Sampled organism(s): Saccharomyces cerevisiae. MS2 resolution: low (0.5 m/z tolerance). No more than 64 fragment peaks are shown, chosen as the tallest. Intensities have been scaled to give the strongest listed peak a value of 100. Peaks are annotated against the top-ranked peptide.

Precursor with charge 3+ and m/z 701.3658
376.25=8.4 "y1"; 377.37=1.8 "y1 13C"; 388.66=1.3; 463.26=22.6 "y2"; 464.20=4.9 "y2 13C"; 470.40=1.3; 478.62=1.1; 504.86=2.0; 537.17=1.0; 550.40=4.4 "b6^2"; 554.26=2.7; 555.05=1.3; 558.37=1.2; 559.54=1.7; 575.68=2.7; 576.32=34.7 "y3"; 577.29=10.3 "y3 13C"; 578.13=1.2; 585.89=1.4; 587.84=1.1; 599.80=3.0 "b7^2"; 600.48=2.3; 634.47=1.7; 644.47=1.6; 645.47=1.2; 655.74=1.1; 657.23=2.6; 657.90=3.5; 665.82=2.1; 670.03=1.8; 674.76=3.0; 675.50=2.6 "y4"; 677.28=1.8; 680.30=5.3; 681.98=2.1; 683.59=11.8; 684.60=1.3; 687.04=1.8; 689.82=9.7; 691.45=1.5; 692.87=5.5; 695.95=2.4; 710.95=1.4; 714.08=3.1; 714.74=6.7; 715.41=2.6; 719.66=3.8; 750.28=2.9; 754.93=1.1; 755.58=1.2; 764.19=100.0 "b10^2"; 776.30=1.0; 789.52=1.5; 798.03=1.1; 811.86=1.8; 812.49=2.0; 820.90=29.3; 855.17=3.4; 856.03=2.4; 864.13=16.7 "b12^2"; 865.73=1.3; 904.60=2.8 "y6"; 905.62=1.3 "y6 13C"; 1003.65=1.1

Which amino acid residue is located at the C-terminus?
K, that is, lysine.

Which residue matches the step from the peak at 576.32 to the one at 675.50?
A gap of 99.18 fits valine (V), residue mass 99.07.

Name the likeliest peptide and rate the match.
[TMT6plex]-HVYM[Oxidation]YC[Carbamidomethyl]VDNVLSK[TMT6plex] [99%]

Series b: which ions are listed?
b6, b7, b10 and b12.

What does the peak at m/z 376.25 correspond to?
m/z 376.25 = y1; the last residue (K), charge 1+.